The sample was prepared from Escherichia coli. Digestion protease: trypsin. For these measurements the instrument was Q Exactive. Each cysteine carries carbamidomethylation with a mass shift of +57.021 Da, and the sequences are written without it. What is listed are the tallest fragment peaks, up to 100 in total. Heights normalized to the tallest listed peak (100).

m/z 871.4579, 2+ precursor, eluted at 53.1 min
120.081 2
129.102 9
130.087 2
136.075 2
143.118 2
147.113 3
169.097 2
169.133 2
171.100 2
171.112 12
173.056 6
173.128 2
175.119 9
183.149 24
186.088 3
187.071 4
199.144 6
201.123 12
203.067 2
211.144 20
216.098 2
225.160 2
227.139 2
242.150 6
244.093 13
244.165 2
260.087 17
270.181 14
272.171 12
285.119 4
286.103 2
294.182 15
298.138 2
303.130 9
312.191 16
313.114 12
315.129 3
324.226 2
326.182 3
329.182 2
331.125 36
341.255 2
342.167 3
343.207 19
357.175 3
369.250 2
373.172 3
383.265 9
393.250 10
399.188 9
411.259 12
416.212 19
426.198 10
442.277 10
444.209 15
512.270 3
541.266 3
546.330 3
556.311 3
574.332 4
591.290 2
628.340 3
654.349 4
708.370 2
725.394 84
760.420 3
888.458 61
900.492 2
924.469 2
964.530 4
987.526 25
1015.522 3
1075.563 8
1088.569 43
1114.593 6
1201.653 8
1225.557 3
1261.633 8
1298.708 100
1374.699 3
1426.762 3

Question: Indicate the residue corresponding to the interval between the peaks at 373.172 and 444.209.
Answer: The gap equals 71.037 and corresponds to alanine (A), which has a residue mass of 71.037.

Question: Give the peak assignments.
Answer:
ion	m/z
y1 +R	175.119
y3 +PA	343.207
y4 +V	442.277
y6 +GE	628.340
y7 +P	725.394
y8 +Y	888.458
y9 +V	987.526
y10 +T	1088.569
y11 +L	1201.653
y12 +P	1298.708
y14 +GA	1426.762
b2 +LS	201.123
b4 +DG	373.172
b5 +A	444.209
b6 +P	541.266
b7 +L	654.349
y3-NH3	326.182
y7-NH3	708.370
b3-H2O	298.138
b5-H2O	426.198
a2	173.128
a5	416.212
AP internal	169.097
DG internal	173.056
PL-CO internal	183.149
GE internal	187.071
SD internal	203.067
PL internal	211.144
DGA internal	244.093
SDG internal	260.087
PLT-H2O internal	294.182
PLT internal	312.191
SDGA internal	331.125
PLTV internal	411.259
Imm-Y	136.075

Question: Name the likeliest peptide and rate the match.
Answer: LSDGAPLTVYPGEVPAR (prob. 99%)